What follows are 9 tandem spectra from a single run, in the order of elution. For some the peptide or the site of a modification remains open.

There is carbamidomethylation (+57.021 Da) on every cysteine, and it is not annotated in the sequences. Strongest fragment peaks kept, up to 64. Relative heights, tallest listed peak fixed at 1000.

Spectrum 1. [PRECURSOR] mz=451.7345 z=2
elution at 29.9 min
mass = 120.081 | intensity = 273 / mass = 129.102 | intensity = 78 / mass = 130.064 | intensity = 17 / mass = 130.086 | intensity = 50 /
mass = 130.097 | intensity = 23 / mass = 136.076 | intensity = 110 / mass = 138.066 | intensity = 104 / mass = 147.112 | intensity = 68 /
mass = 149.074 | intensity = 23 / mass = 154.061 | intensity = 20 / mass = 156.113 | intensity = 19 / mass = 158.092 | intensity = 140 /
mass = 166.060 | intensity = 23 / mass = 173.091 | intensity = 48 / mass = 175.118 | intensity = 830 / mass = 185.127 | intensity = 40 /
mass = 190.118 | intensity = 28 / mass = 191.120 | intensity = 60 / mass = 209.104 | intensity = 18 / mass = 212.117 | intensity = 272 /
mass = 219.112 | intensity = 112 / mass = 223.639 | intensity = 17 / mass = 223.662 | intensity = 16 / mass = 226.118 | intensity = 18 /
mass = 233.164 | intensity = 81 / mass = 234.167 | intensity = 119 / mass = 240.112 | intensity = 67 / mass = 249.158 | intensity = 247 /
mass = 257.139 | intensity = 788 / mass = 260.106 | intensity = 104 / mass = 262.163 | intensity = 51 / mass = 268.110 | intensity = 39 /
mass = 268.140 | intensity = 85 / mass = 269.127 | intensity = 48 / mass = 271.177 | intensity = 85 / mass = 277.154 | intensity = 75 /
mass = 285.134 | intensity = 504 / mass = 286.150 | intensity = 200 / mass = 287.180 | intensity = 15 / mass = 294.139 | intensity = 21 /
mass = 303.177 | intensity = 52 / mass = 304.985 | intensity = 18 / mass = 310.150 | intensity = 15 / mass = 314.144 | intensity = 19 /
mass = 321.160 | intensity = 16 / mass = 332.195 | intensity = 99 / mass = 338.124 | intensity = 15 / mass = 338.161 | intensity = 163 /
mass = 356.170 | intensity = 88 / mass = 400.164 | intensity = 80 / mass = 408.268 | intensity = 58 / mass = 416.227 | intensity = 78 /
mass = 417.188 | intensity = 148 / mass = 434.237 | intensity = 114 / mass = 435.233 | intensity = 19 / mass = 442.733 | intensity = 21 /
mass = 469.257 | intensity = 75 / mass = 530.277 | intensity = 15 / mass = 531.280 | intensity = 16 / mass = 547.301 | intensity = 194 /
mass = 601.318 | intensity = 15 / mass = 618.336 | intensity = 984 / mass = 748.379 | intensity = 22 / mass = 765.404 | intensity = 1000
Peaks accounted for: none made
Plausible peptides: none found

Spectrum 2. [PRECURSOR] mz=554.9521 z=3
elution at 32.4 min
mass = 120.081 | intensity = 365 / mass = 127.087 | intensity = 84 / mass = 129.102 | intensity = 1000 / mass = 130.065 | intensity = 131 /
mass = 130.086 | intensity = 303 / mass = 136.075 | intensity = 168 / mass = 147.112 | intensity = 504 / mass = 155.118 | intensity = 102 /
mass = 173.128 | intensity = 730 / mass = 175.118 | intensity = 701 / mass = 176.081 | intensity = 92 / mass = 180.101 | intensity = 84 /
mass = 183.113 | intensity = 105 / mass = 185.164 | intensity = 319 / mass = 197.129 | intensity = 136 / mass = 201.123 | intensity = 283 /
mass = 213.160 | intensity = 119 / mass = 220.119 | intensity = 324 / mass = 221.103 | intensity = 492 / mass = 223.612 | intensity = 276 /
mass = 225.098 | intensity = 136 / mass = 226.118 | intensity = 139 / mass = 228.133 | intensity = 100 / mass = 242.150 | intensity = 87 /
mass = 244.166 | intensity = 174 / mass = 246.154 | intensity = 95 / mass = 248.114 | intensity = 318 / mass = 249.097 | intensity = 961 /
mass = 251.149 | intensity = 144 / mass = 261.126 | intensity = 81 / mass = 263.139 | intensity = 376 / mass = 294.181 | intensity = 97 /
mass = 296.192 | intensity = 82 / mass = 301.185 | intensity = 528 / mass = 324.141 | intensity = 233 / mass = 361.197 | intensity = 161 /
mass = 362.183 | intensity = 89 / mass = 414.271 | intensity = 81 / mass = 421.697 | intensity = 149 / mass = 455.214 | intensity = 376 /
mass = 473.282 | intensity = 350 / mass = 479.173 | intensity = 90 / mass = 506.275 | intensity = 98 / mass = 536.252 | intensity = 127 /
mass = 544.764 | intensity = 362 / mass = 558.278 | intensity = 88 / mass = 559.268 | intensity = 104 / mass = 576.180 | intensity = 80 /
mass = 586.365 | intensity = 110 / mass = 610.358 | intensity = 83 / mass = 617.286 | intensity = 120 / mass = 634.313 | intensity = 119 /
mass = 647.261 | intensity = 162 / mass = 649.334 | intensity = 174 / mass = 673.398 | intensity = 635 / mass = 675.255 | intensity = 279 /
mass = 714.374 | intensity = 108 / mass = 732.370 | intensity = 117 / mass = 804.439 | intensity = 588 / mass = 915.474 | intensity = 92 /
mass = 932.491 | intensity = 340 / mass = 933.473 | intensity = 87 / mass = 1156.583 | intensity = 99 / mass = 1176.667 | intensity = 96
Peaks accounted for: 175.12 y1; 246.15 y2; 473.28 y4; 586.37 y5; 673.40 y6; 804.44 y7; 932.49 y8; 1156.58 y10; 915.47 y8-NH3; 634.31 y11-NH3(2+); 248.11 b2-H2O; 249.10 b2-NH3; 361.20 b3-H2O; 362.18 b3-NH3; 421.70 b7-NH3(2+)
Plausible peptides:
1. QHLQSHQMSLNLAR, 99%
Monoisotopic mass: 1661.8420 Da; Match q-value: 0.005; From protein: Transcriptional protein SWT1 (Swt1, Q9DBQ9); Species: Mus musculus

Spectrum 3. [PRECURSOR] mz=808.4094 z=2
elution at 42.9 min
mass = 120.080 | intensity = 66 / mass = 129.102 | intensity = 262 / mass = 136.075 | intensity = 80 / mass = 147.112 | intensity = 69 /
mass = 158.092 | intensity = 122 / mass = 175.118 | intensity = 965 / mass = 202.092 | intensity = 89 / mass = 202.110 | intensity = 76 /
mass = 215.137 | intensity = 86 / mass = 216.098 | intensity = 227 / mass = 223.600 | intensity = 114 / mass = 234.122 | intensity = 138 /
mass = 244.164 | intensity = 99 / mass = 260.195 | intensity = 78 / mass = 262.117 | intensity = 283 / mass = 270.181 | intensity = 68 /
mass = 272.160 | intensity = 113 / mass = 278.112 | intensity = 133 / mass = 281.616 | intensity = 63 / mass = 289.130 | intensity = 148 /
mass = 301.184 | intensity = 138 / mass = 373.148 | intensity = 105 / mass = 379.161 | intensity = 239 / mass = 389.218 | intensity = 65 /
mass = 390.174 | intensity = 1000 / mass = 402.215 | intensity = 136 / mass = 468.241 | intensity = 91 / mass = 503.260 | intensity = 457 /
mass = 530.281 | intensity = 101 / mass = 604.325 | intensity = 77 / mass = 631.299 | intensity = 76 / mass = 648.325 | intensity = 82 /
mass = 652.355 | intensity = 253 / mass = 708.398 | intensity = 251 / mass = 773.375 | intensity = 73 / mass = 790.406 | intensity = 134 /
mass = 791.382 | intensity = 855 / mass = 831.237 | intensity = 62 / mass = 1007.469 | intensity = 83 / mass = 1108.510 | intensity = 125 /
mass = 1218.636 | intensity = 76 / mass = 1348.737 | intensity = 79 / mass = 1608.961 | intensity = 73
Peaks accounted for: none made
Plausible peptides: none found

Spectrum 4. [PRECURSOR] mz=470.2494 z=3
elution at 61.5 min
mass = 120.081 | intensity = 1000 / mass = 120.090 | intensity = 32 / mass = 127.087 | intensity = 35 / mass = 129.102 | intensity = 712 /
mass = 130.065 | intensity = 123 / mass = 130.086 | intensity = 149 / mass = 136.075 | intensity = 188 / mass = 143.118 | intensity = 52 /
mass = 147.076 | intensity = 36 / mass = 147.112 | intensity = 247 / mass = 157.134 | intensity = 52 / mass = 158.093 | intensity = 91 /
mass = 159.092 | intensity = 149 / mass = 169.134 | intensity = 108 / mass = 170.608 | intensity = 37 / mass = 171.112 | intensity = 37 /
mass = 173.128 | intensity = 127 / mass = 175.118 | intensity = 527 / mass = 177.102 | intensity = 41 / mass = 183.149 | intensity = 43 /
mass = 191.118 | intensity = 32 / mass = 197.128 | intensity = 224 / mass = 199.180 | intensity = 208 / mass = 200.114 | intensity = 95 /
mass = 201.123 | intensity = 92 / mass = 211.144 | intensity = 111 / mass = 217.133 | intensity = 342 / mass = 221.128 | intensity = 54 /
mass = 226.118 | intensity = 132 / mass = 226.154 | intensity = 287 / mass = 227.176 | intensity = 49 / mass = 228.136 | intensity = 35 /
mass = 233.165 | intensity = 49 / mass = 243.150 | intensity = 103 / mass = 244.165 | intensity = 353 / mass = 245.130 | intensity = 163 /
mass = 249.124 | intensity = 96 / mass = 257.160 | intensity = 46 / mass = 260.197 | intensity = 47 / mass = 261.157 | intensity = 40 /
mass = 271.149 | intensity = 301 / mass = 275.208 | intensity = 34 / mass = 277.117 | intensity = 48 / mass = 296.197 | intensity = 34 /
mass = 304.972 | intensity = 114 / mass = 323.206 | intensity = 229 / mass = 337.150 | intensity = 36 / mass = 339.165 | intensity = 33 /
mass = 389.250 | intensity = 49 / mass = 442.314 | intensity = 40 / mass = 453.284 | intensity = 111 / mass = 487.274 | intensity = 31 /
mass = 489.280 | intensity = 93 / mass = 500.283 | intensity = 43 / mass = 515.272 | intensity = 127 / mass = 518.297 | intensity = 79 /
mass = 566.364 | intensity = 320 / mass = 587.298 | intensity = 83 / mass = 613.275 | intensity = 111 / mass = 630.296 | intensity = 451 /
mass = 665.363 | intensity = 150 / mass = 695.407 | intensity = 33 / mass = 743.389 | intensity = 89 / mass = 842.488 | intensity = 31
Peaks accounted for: none made
Plausible peptides: not identified

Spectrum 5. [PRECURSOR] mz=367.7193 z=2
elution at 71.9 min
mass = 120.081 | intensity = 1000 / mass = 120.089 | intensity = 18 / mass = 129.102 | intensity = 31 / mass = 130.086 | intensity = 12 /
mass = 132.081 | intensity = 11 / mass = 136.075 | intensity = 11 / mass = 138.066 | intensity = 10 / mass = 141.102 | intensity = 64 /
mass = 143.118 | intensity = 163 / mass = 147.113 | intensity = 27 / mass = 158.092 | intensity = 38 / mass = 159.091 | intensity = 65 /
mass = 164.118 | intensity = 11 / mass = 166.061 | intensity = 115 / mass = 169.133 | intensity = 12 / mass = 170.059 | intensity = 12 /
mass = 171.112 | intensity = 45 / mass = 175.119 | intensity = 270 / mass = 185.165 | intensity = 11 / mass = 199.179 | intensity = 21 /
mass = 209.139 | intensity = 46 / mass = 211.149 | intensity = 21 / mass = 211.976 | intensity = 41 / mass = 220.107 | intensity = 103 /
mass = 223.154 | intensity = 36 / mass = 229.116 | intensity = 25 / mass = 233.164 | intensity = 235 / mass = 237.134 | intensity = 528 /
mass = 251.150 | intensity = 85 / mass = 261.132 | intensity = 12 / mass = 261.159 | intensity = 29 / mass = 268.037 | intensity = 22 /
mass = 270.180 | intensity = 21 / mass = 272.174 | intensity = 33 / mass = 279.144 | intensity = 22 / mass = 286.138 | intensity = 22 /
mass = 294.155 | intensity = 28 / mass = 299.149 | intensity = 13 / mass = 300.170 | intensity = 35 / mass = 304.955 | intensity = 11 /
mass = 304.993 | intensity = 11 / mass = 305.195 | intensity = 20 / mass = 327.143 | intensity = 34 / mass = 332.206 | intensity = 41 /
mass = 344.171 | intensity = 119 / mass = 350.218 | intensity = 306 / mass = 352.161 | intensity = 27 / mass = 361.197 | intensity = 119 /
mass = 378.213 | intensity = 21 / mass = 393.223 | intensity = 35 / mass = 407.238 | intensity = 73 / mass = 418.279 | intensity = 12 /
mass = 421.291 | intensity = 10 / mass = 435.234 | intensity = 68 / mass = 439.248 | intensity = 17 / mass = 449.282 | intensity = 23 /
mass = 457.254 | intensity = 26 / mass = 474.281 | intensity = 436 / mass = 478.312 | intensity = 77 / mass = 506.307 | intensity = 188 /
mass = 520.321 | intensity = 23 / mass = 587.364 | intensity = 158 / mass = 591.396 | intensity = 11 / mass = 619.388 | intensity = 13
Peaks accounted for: none made
Plausible peptides: no confident match

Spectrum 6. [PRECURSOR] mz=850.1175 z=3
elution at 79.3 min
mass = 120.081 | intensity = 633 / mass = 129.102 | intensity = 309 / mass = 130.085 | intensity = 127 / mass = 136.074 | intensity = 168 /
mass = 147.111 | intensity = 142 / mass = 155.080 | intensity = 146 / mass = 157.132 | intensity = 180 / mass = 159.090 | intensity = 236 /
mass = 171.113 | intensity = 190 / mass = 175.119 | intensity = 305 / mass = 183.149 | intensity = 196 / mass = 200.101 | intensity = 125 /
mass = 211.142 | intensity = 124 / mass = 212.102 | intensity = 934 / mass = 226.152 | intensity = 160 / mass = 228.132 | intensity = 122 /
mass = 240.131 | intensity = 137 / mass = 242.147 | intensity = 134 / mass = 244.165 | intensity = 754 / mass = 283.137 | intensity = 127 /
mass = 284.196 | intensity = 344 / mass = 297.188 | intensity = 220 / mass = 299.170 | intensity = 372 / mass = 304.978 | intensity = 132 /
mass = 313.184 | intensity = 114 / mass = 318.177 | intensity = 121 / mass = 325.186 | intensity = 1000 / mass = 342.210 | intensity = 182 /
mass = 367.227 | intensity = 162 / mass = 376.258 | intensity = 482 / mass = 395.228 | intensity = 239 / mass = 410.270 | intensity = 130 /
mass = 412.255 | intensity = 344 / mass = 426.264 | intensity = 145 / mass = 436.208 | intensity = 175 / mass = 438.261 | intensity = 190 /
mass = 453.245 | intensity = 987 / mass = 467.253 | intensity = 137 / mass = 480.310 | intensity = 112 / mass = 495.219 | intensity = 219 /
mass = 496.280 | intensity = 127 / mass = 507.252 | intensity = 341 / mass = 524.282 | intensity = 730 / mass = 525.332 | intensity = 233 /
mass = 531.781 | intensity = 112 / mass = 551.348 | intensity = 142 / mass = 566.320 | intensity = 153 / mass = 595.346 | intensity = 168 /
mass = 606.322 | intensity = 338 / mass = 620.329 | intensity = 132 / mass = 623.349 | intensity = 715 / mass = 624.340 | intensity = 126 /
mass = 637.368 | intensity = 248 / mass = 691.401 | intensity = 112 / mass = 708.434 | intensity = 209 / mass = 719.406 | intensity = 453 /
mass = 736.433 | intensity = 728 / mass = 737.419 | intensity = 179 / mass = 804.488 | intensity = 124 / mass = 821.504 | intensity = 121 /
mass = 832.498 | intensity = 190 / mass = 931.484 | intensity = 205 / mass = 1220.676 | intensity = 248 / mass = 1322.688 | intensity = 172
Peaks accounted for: none made
Plausible peptides: unidentified

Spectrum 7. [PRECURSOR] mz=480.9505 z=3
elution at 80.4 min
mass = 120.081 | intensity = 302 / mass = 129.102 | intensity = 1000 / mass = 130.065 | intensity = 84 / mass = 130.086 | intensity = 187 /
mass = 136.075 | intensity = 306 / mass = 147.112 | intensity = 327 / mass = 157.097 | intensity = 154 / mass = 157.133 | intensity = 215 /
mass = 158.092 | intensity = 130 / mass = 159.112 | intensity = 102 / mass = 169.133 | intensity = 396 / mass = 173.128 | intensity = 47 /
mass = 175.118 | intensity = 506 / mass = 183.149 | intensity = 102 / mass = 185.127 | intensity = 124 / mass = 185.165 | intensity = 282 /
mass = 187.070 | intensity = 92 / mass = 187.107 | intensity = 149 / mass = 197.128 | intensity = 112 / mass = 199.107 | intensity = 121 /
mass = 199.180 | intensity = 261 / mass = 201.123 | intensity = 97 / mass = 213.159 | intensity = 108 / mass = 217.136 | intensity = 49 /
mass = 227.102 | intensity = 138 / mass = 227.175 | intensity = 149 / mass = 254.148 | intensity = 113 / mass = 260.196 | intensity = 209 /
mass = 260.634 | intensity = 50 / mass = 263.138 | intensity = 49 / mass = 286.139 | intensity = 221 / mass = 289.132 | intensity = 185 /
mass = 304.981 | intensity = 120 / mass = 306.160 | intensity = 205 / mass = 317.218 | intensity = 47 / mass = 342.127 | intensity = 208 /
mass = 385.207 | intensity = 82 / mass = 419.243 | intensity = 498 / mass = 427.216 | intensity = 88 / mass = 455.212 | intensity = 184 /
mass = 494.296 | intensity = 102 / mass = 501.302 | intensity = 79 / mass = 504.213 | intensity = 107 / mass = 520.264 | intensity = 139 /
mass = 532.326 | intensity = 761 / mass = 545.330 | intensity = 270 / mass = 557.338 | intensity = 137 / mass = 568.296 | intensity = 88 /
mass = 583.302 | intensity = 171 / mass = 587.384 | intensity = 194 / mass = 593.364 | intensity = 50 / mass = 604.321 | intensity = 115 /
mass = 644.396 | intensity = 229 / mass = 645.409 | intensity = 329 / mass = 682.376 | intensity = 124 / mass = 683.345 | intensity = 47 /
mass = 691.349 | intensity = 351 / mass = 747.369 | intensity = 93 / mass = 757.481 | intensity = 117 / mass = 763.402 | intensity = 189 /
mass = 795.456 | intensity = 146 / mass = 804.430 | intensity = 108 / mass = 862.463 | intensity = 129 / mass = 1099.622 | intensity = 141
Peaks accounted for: 147.11 y1; 260.20 y2; 545.33 y5; 644.40 y6; 757.48 y7; 185.13 b2; 129.10 y1-H2O; 130.09 y1-NH3; 157.13 a2
Plausible peptides:
1. ALQSVGQIVGEVLK, 90%
Monoisotopic mass: 1439.8348 Da; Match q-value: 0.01; From protein: 26S proteasome regulatory subunit 10B (Psmc6, P62334); Species: Mus musculus
Likely co-fragmented peptide: IVKPEDLLLLMR, charge 3, m/z 480.62; its peaks: 175.12 y1; 213.16 b2; 306.16 y2; 419.24 y3; 532.33 y4; 645.41 y5; 682.38 b6; 795.46 b7; 1099.62 y9

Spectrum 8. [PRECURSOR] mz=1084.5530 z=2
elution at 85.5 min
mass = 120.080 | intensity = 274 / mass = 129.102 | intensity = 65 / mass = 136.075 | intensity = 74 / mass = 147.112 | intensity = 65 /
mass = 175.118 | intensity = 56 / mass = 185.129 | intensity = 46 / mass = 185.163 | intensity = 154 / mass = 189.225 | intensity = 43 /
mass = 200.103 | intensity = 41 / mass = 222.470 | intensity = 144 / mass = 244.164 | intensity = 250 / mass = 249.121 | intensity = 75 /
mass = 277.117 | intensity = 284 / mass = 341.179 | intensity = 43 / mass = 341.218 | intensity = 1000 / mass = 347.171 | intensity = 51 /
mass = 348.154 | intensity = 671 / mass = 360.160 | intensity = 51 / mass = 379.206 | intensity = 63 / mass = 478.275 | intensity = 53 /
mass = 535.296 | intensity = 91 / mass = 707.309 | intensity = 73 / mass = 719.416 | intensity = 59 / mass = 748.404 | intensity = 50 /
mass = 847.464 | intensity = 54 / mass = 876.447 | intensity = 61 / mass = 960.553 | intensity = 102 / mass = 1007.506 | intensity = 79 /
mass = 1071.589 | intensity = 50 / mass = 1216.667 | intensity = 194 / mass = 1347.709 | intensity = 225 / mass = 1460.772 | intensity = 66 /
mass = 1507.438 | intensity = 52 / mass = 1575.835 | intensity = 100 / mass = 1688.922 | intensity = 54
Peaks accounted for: none made
Plausible peptides: none found

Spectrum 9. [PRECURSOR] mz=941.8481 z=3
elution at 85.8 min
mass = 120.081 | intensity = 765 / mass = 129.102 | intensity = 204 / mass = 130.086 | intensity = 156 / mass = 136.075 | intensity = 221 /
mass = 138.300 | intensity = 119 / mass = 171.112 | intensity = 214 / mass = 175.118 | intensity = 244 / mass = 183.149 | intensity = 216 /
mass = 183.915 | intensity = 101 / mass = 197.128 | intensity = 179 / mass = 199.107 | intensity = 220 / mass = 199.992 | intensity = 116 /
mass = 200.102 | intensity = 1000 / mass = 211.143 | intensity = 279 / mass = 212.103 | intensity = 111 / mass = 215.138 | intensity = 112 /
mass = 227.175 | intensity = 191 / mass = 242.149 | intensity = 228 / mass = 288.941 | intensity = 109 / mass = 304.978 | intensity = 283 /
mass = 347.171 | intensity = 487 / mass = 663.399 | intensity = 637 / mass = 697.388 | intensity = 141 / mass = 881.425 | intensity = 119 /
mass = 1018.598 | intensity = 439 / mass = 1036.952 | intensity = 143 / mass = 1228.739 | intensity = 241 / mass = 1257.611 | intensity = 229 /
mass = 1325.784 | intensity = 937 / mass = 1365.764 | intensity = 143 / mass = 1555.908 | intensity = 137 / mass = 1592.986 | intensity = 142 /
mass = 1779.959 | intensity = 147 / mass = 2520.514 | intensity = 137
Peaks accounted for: 175.12 y1; 1018.60 y9; 1228.74 y11; 1325.78 y12; 663.40 y12(2+); 1779.96 y16; 242.15 b3; 171.11 internal-GI; 183.15 internal-IP-CO; 199.11 internal-PT; 200.10 internal-AQ; 211.14 internal-IP; 227.18 internal-LL; 120.08 imm(F)
Plausible peptides:
1. AGIPTSSVFALHSTEPPISAQLLAFLR, 90%
Monoisotopic mass: 2822.5331 Da; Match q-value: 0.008; From protein: Actin-histidine N-methyltransferase (Setd3, Q91WC0); Species: Mus musculus

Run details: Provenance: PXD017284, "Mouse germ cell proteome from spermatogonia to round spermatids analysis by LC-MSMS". Species sampled: Mus musculus. Protease for the digest: trypsin. The instrument in this experiment was Q Exactive HF; ions were fragmented by HCD.